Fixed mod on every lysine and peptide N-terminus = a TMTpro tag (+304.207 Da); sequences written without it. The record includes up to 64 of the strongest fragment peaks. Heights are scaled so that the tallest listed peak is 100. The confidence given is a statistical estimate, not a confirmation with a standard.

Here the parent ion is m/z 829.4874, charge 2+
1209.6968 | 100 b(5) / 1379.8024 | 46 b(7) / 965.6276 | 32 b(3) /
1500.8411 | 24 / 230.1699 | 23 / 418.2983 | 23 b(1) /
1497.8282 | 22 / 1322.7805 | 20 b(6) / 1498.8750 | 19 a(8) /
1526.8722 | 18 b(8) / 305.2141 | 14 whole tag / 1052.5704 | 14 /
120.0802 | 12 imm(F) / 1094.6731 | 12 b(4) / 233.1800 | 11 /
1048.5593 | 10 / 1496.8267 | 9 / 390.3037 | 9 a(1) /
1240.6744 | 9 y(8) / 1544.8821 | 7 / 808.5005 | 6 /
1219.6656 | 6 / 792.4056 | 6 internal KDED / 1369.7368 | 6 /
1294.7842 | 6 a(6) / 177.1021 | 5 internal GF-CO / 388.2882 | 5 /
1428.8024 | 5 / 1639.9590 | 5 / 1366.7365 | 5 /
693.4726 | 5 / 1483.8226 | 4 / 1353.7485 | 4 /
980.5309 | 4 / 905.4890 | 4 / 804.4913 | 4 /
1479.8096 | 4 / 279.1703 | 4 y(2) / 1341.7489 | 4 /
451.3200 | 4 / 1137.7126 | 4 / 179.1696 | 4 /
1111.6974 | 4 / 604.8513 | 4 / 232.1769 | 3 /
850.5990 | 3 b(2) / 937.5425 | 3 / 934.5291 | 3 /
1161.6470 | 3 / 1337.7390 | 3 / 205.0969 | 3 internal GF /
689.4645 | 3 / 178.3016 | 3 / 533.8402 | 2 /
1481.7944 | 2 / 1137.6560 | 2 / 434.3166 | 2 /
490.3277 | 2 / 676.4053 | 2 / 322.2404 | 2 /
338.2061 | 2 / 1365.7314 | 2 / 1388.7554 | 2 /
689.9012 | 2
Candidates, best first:
1. LKDEDLGFL (very high, 99%)
Modified residues: only the fixed ones; Molecular formula: C64[13C]14H126N12[15N]4O22; Intensity explained: 57%; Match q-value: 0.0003; Residues the ladder does not order: none

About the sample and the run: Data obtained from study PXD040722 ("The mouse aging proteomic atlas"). The sample was taken from Mus musculus. Sample conditions: strain: C57BL/6J; genotype: wild type; mixed in run: ages 6, 15, 24 and 30 months. Proteins were subjected to digestion with trypsin. Run on Orbitrap Fusion Lumos.